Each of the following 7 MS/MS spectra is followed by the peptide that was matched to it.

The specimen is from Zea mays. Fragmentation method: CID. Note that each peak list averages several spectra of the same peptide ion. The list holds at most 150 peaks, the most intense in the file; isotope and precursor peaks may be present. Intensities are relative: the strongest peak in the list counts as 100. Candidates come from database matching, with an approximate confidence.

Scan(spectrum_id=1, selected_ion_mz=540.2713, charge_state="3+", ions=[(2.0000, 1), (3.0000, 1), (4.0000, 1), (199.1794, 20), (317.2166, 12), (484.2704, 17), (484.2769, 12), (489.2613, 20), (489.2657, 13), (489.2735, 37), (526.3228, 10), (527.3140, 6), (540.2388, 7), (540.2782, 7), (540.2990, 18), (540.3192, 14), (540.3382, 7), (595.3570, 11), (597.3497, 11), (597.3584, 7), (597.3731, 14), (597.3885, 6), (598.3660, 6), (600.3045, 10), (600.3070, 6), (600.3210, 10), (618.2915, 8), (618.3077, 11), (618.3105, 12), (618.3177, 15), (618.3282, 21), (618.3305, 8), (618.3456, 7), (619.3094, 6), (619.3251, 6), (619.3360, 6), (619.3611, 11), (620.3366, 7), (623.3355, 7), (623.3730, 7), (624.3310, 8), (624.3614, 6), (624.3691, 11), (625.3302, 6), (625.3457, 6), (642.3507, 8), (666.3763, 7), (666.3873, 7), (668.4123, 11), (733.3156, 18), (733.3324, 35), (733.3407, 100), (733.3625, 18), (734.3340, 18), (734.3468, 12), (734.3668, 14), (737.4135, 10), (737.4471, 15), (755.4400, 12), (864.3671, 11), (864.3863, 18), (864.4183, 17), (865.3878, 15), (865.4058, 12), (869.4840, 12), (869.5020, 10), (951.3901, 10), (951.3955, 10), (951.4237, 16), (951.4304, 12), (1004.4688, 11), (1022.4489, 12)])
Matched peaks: 317.22 [y3 +VAK]; 489.27 [y5 +GD]; 618.31 [y6 +E]; 733.33 [y7 +D]; 864.39 [y8 +M]; 951.40 [y9 +S]; 1022.45 [y10 +A]; 526.32 [b5]; 597.36 [b6 +A]; 668.41 [b7 +A]; 755.44 [b8 +S]; 600.30 [y6-H2O]; 737.41 [b8-H2O]; 199.18 [a2]; 540.28 [precursor^3+]; 734.33 [y7 iso1]; 865.39 [y8 iso1]
Top hit: LLADLAASMDEGDVAK - almost certain

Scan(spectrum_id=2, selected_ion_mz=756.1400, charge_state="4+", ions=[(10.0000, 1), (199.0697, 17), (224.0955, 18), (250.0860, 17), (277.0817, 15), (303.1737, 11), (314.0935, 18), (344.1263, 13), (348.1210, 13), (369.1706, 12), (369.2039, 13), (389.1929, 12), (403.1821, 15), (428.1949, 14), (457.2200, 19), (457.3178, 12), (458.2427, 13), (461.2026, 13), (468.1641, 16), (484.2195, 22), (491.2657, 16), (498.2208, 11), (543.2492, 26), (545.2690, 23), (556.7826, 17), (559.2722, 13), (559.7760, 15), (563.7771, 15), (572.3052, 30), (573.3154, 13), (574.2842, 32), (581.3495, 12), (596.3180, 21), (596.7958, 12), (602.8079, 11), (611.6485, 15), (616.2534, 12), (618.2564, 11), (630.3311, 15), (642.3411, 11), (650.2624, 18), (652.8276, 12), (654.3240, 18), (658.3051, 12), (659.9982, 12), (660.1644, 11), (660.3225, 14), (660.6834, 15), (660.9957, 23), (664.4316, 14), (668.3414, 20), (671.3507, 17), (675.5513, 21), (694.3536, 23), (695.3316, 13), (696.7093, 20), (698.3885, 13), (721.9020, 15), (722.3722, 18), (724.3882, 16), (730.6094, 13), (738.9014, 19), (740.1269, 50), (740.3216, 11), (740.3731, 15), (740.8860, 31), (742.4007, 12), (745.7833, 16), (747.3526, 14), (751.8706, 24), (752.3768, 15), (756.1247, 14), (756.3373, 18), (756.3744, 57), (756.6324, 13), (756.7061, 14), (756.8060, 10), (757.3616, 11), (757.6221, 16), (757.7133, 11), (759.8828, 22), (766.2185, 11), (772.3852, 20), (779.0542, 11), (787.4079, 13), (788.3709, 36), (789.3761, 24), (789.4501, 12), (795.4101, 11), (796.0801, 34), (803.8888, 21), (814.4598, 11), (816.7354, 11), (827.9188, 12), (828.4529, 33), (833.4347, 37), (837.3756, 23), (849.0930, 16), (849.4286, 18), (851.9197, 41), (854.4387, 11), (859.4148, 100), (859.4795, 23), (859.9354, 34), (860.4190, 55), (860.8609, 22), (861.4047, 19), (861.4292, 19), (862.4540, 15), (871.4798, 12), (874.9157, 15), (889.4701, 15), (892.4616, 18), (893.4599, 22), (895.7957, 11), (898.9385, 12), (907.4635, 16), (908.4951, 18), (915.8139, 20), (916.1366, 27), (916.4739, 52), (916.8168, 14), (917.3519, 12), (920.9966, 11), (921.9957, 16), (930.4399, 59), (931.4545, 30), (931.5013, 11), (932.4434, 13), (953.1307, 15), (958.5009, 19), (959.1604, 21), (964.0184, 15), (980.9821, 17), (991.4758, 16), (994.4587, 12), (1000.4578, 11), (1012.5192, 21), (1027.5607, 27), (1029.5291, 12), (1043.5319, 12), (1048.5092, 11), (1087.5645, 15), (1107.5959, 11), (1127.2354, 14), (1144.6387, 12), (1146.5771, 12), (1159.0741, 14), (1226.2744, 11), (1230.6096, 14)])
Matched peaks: 572.31 [y5]; 788.37 [y7 +SE]; 859.41 [y8 +A]; 930.44 [y9 +A]; 1043.53 [y10 +L]; 921.00 [y17^2+]; 660.00 [y18^3+ +H]; 816.74 [y22^3+]; 854.44 [y23^3+ +L]; 915.81 [y25^3+ +AL]; 277.08 [b2 +M[Oxidation]E]; 348.12 [b3 +A]; 461.20 [b4 +L]; 574.28 [b5 +L]; 859.94 [b15^2+]; 916.47 [b16^2+ +L]; 457.22 [y9-NH3^2+]; 1159.07 [y21-NH3^2+]; 752.38 [b7-CH4SO]; 907.46 [b16-H2O^2+]; 980.98 [b17-H2O^2+]; 740.13 [precursor-CH4SO^4+]; 751.87 [precursor-NH3^4+]; 756.12 [precursor^4+]; 573.32 [y5 iso1]; 660.32 [y18^3+ iso1]; 740.37 [precursor-CH4SO^4+ iso1]; 789.38 [y7 iso1]; 860.42 [y8 iso1]; 861.43 [y8 iso2]; 916.14 [y25^3+ iso1]; 931.45 [y9 iso1]; 932.44 [y9 iso2]
Top hit: M[Oxidation]EALLNQDIHPVDILLM[Oxidation]LAASEGDRPK - almost certain

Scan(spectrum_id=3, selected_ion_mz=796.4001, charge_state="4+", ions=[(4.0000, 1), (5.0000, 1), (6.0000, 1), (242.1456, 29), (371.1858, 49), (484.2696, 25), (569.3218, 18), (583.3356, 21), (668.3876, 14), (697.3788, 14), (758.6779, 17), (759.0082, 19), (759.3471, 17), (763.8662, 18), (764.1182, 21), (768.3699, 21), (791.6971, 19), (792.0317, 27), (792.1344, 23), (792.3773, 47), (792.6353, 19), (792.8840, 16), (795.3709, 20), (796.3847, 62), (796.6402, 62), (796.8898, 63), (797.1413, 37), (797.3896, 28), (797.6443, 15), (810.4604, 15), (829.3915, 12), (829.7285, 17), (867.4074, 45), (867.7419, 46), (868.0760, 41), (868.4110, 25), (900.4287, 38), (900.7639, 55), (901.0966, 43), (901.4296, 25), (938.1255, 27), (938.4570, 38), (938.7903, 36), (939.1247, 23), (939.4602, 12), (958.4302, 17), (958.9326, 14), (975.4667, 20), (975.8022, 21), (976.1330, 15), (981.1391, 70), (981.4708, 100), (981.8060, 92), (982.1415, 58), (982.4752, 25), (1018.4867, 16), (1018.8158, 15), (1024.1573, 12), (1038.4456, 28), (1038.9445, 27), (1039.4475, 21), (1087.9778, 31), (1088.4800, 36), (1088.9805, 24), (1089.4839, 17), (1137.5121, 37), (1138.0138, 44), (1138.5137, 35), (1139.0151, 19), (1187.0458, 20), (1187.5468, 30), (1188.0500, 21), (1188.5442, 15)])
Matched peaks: 958.43 [y17^2+]; 1038.45 [y18^2+ +C[Carbamidomethyl]]; 1087.98 [y19^2+ +V]; 1137.51 [y20^2+ +V]; 758.68 [y20^3+]; 1187.05 [y21^2+ +V]; 791.70 [y21^3+]; 829.39 [y22^3+ +L]; 867.41 [y23^3+ +N]; 900.43 [y24^3+ +V]; 938.13 [y25^3+ +L]; 981.14 [y26^3+ +E]; 242.15 [b2 +LQ]; 371.19 [b3 +E]; 484.27 [b4 +L]; 583.34 [b5 +V]; 697.38 [b6 +N]; 810.46 [b7 +L]; 792.13 [precursor-NH3^4+]; 796.38 [precursor^4+]; 759.01 [y20^3+ iso1]; 759.35 [y20^3+ iso2]; 792.03 [y21^3+ iso1]; 792.38 [precursor-NH3^4+ iso1]; 792.64 [precursor-NH3^4+ iso2]; 792.88 [precursor-NH3^4+ iso3]; 796.64 [precursor^4+ iso1]; 796.89 [precursor^4+ iso2]; 797.14 [precursor^4+ iso3]; 829.73 [y22^3+ iso1]; 867.74 [y23^3+ iso1]; 868.08 [y23^3+ iso2]; 868.41 [y23^3+ iso3]; 900.76 [y24^3+ iso1]; 901.10 [y24^3+ iso2]; 901.43 [y24^3+ iso3]; 938.46 [y25^3+ iso1]; 938.79 [y25^3+ iso2]; 939.12 [y25^3+ iso3]; 958.93 [y17^2+ iso1]; 981.47 [y26^3+ iso1]; 981.81 [y26^3+ iso2]; 982.14 [y26^3+ iso3]; 1038.94 [y18^2+ iso1]; 1039.45 [y18^2+ iso2]; 1088.48 [y19^2+ iso1]; 1088.98 [y19^2+ iso2]; 1089.48 [y19^2+ iso3]; 1138.01 [y20^2+ iso1]; 1138.51 [y20^2+ iso2]; 1139.02 [y20^2+ iso3]; 1187.55 [y21^2+ iso1]; 1188.05 [y21^2+ iso2]; 1188.54 [y21^2+ iso3]
Top hit: LQELVNLVVVC[Carbamidomethyl]GDHGNPSKDKEEQAEFK - highly likely

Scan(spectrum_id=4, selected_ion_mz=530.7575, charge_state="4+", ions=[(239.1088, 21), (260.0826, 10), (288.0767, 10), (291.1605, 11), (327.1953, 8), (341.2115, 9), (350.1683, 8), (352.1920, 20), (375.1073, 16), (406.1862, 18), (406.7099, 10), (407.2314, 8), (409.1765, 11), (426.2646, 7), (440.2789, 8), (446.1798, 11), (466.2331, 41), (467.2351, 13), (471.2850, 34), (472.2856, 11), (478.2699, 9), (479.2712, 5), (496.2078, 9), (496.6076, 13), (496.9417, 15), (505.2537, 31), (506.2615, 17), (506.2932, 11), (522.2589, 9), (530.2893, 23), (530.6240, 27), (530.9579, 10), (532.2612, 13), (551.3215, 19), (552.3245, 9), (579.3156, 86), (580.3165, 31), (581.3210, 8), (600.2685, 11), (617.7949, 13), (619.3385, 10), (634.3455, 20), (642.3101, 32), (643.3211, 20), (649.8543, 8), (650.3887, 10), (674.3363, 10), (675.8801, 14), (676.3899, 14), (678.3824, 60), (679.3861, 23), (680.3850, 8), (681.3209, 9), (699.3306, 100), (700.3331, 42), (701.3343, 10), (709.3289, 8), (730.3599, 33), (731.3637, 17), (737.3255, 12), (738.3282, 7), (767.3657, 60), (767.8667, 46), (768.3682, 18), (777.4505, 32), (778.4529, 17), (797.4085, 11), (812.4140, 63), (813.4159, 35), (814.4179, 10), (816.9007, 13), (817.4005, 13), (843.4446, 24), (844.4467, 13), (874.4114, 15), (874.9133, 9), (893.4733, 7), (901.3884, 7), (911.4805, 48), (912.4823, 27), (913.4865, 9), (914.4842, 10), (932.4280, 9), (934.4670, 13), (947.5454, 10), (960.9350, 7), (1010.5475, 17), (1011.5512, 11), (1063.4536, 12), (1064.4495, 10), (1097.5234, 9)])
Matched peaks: 471.29 [y4]; 634.35 [y5 +Y]; 797.41 [y6 +Y]; 934.47 [y7 +H]; 1097.52 [y8 +Y]; 617.79 [y9^2+ +H]; 674.34 [y10^2+ +L]; 767.37 [y12^2+ +GE]; 816.90 [y13^2+ +V]; 874.41 [y14^2+ +D]; 260.08 [internal SGD]; 288.08 [internal GDD]; 375.11 [internal SGDD]; 472.29 [y4 iso1]; 767.87 [y12^2+ iso1]; 768.37 [y12^2+ iso2]; 817.40 [y13^2+ iso1]; 874.91 [y14^2+ iso1]
Top hit: LSGDDVGELHYHYYPVQK - almost certain

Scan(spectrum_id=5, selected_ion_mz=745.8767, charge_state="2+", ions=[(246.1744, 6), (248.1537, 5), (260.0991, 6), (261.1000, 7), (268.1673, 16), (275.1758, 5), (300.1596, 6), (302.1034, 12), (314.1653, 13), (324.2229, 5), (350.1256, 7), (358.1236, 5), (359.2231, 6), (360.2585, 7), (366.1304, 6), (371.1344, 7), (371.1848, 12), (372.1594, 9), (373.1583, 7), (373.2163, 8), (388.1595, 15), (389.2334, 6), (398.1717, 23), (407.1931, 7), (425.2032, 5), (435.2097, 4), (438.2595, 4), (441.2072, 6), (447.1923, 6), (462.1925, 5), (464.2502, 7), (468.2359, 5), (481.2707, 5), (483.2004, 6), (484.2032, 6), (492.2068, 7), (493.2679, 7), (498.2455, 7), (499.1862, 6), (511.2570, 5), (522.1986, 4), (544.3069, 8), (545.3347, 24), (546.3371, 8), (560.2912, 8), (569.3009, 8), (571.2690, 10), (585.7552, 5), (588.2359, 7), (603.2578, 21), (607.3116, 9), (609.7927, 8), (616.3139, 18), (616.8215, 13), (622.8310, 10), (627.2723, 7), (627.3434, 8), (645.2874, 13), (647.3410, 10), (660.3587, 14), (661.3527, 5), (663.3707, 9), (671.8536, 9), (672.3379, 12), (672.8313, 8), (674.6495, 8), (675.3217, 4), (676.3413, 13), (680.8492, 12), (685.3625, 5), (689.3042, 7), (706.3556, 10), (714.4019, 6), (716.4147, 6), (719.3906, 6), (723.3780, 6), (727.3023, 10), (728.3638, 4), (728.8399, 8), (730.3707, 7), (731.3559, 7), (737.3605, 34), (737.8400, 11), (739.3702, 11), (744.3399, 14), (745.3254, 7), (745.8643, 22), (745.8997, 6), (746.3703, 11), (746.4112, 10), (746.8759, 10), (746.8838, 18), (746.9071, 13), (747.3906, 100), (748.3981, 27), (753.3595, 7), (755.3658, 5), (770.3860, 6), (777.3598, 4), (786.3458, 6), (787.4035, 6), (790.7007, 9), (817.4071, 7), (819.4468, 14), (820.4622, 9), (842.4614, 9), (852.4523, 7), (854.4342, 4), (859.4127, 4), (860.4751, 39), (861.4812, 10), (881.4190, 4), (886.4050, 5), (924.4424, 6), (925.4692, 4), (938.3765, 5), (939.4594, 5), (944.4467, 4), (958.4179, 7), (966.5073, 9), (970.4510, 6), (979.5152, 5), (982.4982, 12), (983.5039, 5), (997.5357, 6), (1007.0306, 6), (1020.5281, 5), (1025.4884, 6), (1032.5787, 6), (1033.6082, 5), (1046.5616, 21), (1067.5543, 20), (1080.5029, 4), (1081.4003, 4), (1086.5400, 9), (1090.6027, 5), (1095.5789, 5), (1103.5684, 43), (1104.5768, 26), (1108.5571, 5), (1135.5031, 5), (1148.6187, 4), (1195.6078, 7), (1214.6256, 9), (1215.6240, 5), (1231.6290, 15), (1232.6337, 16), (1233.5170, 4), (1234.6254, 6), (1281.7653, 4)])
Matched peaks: 246.17 [y2 +VK]; 545.33 [y4 +WL]; 660.36 [y5 +N[Deamidated]]; 860.48 [y7 +LS]; 1046.56 [y8 +W]; 1103.57 [y9 +G]; 1231.63 [y10 +Q]; 616.31 [y10^2+]; 260.10 [b2 +MQ]; 388.16 [b3 +Q]; 730.37 [y6-NH3]; 842.46 [y7-H2O]; 1086.54 [y9-NH3]; 1214.63 [y10-NH3]; 607.31 [y10-H2O^2+]; 371.13 [b3-NH3]; 727.30 [b6-NH3]; 737.36 [precursor-NH3^2+]; 745.86 [precursor^2+]; 372.16 [internal QGW]; 546.34 [y4 iso1]; 616.82 [y10^2+ iso1]; 661.35 [y5 iso1]; 746.37 [precursor^2+ iso1]; 746.88 [precursor^2+ iso2]; 746.88 [precursor^2+ iso2]; 861.48 [y7 iso1]; 1104.58 [y9 iso1]; 1215.62 [y10-NH3 iso1]; 1232.63 [y10 iso1]
Top hit: MQQGWLSN[Deamidated]WLVK - almost certain

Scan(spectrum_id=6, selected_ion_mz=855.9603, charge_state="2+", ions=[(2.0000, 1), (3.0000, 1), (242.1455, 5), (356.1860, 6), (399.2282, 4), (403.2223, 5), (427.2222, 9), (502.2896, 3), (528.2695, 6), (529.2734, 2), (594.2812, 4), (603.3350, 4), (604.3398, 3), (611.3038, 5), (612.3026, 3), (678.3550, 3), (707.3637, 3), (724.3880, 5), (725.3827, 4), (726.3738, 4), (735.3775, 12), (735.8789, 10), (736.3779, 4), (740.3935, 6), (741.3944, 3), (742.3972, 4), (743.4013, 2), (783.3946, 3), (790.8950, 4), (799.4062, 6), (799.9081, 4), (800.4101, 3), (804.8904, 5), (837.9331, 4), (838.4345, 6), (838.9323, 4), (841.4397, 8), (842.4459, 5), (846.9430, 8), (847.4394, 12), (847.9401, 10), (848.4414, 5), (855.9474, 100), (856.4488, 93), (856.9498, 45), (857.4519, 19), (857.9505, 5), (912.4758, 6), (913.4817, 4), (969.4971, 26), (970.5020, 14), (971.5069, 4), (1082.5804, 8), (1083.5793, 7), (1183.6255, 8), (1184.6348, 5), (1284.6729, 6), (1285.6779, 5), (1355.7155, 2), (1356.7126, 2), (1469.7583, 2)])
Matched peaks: 403.22 [y4]; 502.29 [y5 +V]; 603.34 [y6 +T]; 740.39 [y7 +H]; 841.44 [y8 +T]; 912.48 [y9 +A]; 969.50 [y10 +G]; 1082.58 [y11 +L]; 1183.63 [y12 +T]; 1284.67 [y13 +T]; 1355.72 [y14 +A]; 678.36 [y14^2+]; 1469.76 [y15 +N]; 735.38 [y15^2+]; 242.15 [b2 +LQ]; 356.19 [b3 +N]; 427.22 [b4 +A]; 528.27 [b5 +T]; 742.40 [b7 +TL]; 726.37 [y15-H2O^2+]; 790.90 [y16-NH3^2+]; 611.30 [b6-H2O]; 724.39 [b7-H2O]; 399.23 [a4]; 846.94 [precursor-H2O^2+]; 847.44 [precursor-NH3^2+]; 855.95 [precursor^2+]; 529.27 [b5 iso1]; 604.34 [y6 iso1]; 612.30 [b6-H2O iso1]; 725.38 [b7-H2O iso1]; 735.88 [y15^2+ iso1]; 736.38 [y15^2+ iso2]; 741.39 [y7 iso1]; 743.40 [b7 iso1]; 842.45 [y8 iso1]; 847.94 [precursor-NH3^2+ iso1]; 848.44 [precursor-NH3^2+ iso2]; 856.45 [precursor^2+ iso1]; 856.95 [precursor^2+ iso2]; 857.45 [precursor^2+ iso3]; 913.48 [y9 iso1]; 970.50 [y10 iso1]; 971.51 [y10 iso2]; 1083.58 [y11 iso1]; 1184.63 [y12 iso1]; 1285.68 [y13 iso1]; 1356.71 [y14 iso1]
Top hit: LQNATTLGATHTVNAAK - almost certain

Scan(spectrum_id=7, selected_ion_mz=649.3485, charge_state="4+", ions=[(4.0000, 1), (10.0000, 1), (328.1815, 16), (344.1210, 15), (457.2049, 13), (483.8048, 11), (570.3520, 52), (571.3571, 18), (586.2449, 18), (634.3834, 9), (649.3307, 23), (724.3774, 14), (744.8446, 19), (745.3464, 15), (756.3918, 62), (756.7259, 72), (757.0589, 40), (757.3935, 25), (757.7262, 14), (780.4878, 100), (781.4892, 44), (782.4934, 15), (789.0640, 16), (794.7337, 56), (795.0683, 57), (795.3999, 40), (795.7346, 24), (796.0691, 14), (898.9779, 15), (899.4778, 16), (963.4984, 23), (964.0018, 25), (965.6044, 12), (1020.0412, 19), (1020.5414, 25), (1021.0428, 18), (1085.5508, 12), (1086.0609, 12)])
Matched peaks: 570.35 [y5]; 780.49 [y7 +PL]; 965.60 [y9 +GK]; 898.98 [y15^2+]; 963.50 [y16^2+ +E]; 1020.04 [y17^2+ +L]; 1085.55 [y18^2+ +M]; 756.39 [y19^3+ +P]; 794.73 [y20^3+ +D]; 328.18 [b3 +LVD]; 649.33 [precursor^4+]; 344.12 [internal DPM]; 457.20 [internal DPML]; 634.38 [internal PLPINV]; 571.36 [y5 iso1]; 756.73 [y19^3+ iso1]; 757.06 [y19^3+ iso2]; 757.39 [y19^3+ iso3]; 781.49 [y7 iso1]; 782.49 [y7 iso2]; 795.07 [y20^3+ iso1]; 795.40 [y20^3+ iso2]; 795.73 [y20^3+ iso3]; 899.48 [y15^2+ iso1]; 964.00 [y16^2+ iso1]; 1020.54 [y17^2+ iso1]; 1021.04 [y17^2+ iso2]; 1086.06 [y18^2+ iso1]
Top hit: LVDPMLEC[Carbamidomethyl]LKEWDGKPLPINVK - highly likely